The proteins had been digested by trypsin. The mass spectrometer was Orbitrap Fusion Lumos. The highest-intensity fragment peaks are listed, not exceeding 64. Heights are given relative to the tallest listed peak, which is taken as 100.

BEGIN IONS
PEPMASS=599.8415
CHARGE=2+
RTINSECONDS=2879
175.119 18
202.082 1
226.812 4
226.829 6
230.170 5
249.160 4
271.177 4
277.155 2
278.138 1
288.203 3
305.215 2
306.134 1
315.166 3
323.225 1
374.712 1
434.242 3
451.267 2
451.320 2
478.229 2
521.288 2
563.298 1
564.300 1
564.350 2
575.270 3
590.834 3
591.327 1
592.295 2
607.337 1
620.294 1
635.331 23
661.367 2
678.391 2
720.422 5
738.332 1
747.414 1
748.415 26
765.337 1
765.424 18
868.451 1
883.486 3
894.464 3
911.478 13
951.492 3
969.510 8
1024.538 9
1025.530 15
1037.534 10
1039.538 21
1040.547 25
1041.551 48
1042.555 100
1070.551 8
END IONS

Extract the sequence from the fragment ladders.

Taking the precursor at m/z 599.8415 with its charge of 2+, we get a neutral mass of 1197.668 Da.

y series read C-terminus first; origin at water plus a proton (19.018):
y1 175.119: +156.101 = R
y2 288.203: +113.084 = L/I
y3 451.267: +163.064 = Y
y4 564.350: +113.083 = L/I
y5 678.391: +114.041 = N
y6 765.424: +87.033 = S
Interval from the last y ion to the full peptide (MH+): 433.25 = E with the terminal +304.21

The b-ion series, read from the N-terminus, with a start of 1.007 (one proton):
b2 521.288: +520.281 = maybe C + L/I, or D + T, or E + S, after taking off the terminal +304.21; order not shown
b3 635.331: +114.043 = N
b4 748.415: +113.084 = L/I
b5 911.478: +163.063 = Y
Gap between the last b ion and the whole peptide (MH+, less water): 269.19 = maybe L/I + R; order not shown

The match is the peptide [TMTpro]-ESNIYIR. Its calculated mass is 1197.668 Da. Caveat: nothing in these steps tells L from I.

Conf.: confident, 99%
Peak assignments:
175.119 y1
271.177 y2-17
288.203 y2
305.215 tag ion
315.166 internal SNI
434.242 y3-17
451.267 y3
478.229 internal SNIY
521.288 b2
564.350 y4
590.834 precursor-18^2+
591.327 precursor-17^2+
607.337 a3
635.331 b3
661.367 y5-17
678.391 y5
720.422 a4
747.414 y6-18
748.415 b4
765.424 y6
883.486 a5
911.478 b5